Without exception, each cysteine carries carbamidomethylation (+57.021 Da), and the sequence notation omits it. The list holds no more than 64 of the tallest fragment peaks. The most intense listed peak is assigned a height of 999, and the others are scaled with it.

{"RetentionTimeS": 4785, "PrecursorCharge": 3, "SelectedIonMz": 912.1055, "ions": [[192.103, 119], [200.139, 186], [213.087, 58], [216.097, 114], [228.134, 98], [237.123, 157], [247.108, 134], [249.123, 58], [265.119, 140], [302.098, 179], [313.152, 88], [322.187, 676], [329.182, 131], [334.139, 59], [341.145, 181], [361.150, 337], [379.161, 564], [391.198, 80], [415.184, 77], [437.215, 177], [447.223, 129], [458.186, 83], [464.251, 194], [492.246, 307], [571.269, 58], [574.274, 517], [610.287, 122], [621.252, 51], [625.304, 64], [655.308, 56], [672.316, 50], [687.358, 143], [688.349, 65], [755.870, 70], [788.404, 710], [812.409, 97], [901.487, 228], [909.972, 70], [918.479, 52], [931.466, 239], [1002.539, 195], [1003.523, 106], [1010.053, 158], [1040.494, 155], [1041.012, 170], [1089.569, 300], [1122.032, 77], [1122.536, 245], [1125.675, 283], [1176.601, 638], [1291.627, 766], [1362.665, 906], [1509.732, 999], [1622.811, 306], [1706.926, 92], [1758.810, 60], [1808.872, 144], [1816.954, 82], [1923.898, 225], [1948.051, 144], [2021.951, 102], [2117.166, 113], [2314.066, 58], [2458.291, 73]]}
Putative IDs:
- YTNLYGVDGEIFADSSTITIHDFR	99%
Elemental formula: C123H180N30O41; Calculated monoisotopic mass: 2733.2922 Da; Intensity explained: 76%; Source protein: Streptomycin biosynthesis protein StrI (SMACR_04219, A0A8S8ZR15); Location: 422-445; Precursor neutral mass: 2733.295 Da
Identified fragments: [(322.187, "y2 +FR"), (437.215, "y3 +D"), (574.274, "y4 +H"), (687.358, "y5 +I"), (788.404, "y6 +T"), (901.487, "y7 +I"), (1002.539, "y8 +T"), (1089.569, "y9 +S"), (1176.601, "y10 +S"), (1291.627, "y11 +D"), (1362.665, "y12 +A"), (1509.732, "y13 +F"), (1622.811, "y14 +I"), (1808.872, "y16 +GE"), (1923.898, "y17 +D"), (1040.494, "y19^2+ +GV"), (1122.032, "y20^2+ +Y"), (265.119, "b2 +YT"), (379.161, "b3 +N"), (492.246, "b4 +L"), (655.308, "b5 +Y"), (247.108, "b2-18"), (361.150, "b3-18"), (237.123, "a2"), (464.251, "a4"), (200.139, "NL-28 internal"), (216.097, "TN internal"), (228.134, "NL internal"), (302.098, "DGE internal"), (329.182, "TNL internal"), (334.139, "FAD internal"), (391.198, "NLY internal"), (415.184, "DGEI internal"), (447.223, "GEIF internal")]

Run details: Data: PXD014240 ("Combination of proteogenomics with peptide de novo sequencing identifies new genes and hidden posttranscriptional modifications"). Derived from Sordaria macrospora. Conditions of this sample: strain: R19027 (wild type); genotype: wild type; genome: PRJNA391581; material: mycelium; time: 7 days; medium: BMM liquid medium; method: trypsin digestion, pH 8. Enzymatic digestion was performed using trypsin.